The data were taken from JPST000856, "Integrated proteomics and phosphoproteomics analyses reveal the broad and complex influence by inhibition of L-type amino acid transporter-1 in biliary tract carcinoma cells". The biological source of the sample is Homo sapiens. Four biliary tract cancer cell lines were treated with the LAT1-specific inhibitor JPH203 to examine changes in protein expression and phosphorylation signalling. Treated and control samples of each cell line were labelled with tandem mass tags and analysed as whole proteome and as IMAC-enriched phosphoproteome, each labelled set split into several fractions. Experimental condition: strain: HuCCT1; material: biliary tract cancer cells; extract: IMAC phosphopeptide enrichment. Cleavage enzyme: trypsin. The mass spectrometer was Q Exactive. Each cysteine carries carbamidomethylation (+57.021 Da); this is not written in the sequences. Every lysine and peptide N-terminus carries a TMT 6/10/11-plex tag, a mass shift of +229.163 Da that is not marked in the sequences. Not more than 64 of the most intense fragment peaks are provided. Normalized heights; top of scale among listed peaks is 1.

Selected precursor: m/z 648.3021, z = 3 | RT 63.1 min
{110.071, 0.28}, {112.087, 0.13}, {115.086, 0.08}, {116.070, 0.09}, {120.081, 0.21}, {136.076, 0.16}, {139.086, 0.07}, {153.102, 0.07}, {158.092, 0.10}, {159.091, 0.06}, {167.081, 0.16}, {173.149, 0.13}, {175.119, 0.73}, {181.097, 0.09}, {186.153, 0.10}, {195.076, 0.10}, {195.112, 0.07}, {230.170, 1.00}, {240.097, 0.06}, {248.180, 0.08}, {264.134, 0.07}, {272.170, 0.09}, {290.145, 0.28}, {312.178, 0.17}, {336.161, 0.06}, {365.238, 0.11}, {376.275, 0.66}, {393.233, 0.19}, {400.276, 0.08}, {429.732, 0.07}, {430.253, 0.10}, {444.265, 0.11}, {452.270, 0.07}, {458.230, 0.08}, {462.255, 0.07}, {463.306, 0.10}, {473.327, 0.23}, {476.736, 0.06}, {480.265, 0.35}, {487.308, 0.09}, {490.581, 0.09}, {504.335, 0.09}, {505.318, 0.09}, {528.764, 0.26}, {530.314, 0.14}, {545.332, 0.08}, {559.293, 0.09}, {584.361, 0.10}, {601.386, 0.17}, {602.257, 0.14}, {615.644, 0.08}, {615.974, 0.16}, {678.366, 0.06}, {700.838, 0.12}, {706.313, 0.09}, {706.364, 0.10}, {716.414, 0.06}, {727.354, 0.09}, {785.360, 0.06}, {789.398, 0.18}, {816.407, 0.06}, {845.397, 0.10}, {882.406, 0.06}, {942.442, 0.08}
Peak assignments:
ion	m/z
y1+	175.12
y2+	290.15
y5+	706.31
y8++	528.76
b1+	393.23
b2+	480.27
b4+	706.36
y1-NH3+	158.09
y7-NH3+	942.44
b2-H2O+	462.26
b5-H3PO4+	789.40
a1+	365.24
a2+	452.27
a4+	678.37
precursor-H3PO4+++	615.64
int. PRWTED	785.36
imm. R-NH3	112.09
imm. Y	136.08
imm. W	159.09
tag ion	230.17
precursor-H3PO4+++ isotope	615.97
Putative IDs:
- YSPET(ph)PPRWTEDR	0.99
PTMs: phosphorylation on T5
Chemical formula: C80[13C]4H125N21[15N]O29P
Calculated monoisotopic mass: 1941.8825 Da
Error: +1.0 ppm
Bond coverage: 7 of 12
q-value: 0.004
Precursor neutral mass: 1941.884 Da
Order not shown by the fragments: P3-E4, P6-R8, W9-E11